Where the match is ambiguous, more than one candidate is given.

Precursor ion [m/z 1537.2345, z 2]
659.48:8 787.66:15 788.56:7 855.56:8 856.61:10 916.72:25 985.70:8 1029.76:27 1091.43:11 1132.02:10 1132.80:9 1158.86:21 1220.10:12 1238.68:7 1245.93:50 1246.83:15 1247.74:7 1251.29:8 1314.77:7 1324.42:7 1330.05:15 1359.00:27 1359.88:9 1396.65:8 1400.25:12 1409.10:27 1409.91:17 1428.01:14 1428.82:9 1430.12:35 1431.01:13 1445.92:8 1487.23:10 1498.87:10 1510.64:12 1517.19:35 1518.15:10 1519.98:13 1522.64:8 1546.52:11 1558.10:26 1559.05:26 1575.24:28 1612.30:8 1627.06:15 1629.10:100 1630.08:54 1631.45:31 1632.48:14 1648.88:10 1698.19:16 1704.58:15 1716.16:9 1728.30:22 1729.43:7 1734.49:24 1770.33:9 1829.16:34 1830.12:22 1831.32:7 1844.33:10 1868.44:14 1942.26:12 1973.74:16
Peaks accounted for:
* 659.48 = y5+
* 787.66 = y7+ +GA
* 916.72 = y8+ +E
* 1029.76 = y9+ +L
* 1158.86 = y10+ +E
* 1245.93 = y11+ +S
* 1359.00 = y12+ +L
* 1430.12 = y13+ +A
* 1558.10 = y14+ +Q
* 1629.10 = y15+ +A
* 1728.30 = y16+ +V
* 1942.26 = y18+ +LT
* 1251.29 = y23++
* 856.61 = b8+
* 1445.92 = b13+
* 1716.16 = b16+ +AQA
* 985.70 = b9-H2O+
* 1428.01 = b13-H2O+
* 1498.87 = b14-H2O+
* 1627.06 = b15-H2O+
* 1829.16 = y17+ or b17+
* 788.56 = y7+ isotope
* 1246.83 = y11+ isotope
* 1359.88 = y12+ isotope
* 1431.01 = y13+ isotope
* 1559.05 = y14+ isotope
* 1630.08 = y15+ isotope
* 1729.43 = y16+ isotope
Call: EEGQEPDAFELTVAQALSELEGANQELR - 99%
Mods: none; Calculated monoisotopic mass: 3072.4524 Da; Error: +0.7 ppm; Cleavages seen: 14 of 27; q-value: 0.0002; Protein: 40S ribosomal protein S7 (SELMODRAFT_148446, D8RMQ2); Protein positions: 10-37

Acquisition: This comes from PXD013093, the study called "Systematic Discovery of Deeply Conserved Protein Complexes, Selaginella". The sample derives from Selaginella moellendorffii. Digestion was done with trypsin. Which instrument? Orbitrap Fusion Lumos. The fragment scans are low resolution (about ±0.5 m/z).